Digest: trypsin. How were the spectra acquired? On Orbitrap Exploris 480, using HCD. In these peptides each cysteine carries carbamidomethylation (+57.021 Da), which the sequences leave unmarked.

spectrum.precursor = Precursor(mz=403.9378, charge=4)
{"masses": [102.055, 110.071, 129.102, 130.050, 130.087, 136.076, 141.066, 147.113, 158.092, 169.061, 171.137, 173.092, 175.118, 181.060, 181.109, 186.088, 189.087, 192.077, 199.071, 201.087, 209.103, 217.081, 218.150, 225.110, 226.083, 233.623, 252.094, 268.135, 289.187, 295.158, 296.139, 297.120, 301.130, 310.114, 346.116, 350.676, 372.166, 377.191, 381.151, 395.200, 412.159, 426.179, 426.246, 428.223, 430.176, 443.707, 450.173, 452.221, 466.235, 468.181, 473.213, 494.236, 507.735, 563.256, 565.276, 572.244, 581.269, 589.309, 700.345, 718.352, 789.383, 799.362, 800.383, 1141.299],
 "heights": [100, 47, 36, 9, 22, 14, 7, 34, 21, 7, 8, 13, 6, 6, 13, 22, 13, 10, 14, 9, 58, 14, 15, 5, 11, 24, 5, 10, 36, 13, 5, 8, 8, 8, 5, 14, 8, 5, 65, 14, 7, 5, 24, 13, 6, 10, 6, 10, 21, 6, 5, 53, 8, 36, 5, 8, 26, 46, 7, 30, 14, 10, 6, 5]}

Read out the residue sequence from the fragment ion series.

Precursor at m/z 403.9378 and 4+, hence neutral mass 1611.722 Da.

Reading from the C-terminal end, the y series starts at water plus a proton (19.018):
y1 147.113: +128.095 = K
y2 218.150: +71.037 = A
y3 289.187: +71.037 = A
y4 426.246: +137.059 = H
y5 589.309: +163.063 = Y
y6 718.352: +129.043 = E
y7 789.383: +71.031 = A
Intact peptide (MH+) less the final y ion: 823.35 = a gap, left open

b-ion series, N-terminus onward, starting at 1.007 (a proton):
b2 209.103: +208.096 = a gap, perhaps A + H
b4 381.151: +172.048 = a gap, perhaps D + G
b5 494.236: +113.085 = L/I
b6 581.269: +87.033 = S

b 581.269 plus y 789.383 differs from the neutral mass plus two protons by 243.08 = a gap, perhaps D + Q, or E + N, or G + W

That gives <208.096><172.048>LS<243.08>AEYHAAK; these steps do not settle the rest. L stands for leucine or isoleucine, which have the same mass.

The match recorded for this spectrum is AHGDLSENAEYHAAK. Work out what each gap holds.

- AH: calculated 208.096, observed 208.096
- GD: calculated 172.048, observed 172.048
- EN: calculated 243.086, observed 243.08
Total: 1611.728 Da calculated, 1611.722 Da from the precursor.

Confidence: high
Identified fragments: y1 (147.113) | y2 (218.150) | y3 (289.187) | y4 (426.246) | y5 (589.309) | y5^2+ (295.158) | y6 (718.352) | y7 (789.383) | y7^2+ (395.200) | y8^2+ (452.221) | b2 (209.103) | b4 (381.151) | b5 (494.236) | b6 (581.269) | y1-H2O (129.102) | y1-NH3 (130.087) | y6-H2O (700.345) | y6-H2O^2+ (350.676) | y8-NH3^2+ (443.707) | y9-H2O^2+ (507.735) | b6-H2O (563.256) | a2 (181.109) | int(NA-CO) (158.092) | int(AE-CO) (173.092) | int(NA) (186.088) | int(SE-CO) (189.087) | int(SE-H2O) (199.071) | int(AE) (201.087) | int(SE) (217.081) | int(YH) (301.130) | int(HGD) (310.114) | int(YHA) (372.166) | Imm-E (102.055) | Imm-H (110.071) | Imm-Y (136.076)